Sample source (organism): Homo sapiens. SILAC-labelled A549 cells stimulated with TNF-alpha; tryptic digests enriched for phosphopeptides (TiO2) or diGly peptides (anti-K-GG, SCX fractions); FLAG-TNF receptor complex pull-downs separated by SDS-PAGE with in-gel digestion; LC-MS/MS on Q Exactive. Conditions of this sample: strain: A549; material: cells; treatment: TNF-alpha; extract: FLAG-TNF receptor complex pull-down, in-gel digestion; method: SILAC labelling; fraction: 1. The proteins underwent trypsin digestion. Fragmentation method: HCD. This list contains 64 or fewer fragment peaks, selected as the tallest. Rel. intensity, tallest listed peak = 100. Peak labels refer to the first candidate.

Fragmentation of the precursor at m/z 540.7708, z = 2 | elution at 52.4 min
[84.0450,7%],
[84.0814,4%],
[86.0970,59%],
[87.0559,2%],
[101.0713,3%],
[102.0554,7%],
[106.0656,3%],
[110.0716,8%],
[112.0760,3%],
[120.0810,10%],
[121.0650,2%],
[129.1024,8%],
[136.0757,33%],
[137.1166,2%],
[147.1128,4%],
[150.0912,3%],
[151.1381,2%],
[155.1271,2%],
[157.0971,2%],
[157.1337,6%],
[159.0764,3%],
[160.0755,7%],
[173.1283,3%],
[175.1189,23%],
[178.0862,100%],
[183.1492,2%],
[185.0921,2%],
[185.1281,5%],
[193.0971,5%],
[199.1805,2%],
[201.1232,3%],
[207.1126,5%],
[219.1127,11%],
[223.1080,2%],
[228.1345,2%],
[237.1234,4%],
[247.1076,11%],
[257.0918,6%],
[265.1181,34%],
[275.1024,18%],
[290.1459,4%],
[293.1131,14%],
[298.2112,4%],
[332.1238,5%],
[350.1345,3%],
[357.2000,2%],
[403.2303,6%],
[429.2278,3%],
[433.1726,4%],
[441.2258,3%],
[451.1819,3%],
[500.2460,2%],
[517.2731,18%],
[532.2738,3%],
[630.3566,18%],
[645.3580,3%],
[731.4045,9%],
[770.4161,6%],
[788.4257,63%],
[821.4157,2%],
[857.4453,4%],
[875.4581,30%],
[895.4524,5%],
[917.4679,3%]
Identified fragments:
175.1189	y1
290.1459	y2
403.2303	y3
517.2731	y4
630.3566	y5
731.4045	y6
788.4257	y7
875.4581	y8
293.1131	b2
350.1345	b3
451.1819	b4
500.2460	y4-NH3
357.2000	y6-H2O++
770.4161	y7-H2O
857.4453	y8-H2O
429.2278	y8-H2O++
275.1024	b2-H2O
332.1238	b3-H2O
433.1726	b4-H2O
178.0862	a1
265.1181	a2
159.0764	internal GT
228.1345	internal LN
86.0970	imm(L/I)
87.0559	imm(N)
136.0757	imm(Y)
Peptide matches: {"[+42.0106]-YSGTLNLDR": "very strong"}
Modifications: acetylation on the N-terminus; Chemical formula: C46H73N13O17; Calculated monoisotopic mass: 1079.5247 Da; Precursor mass error: +2.1 ppm; Matched intensity: 74%; Backbone bonds with an ion: 8 of 8; Protein: Fatty acid synthase (FASN, P49327); Organism: Homo sapiens; Order taken from the database: none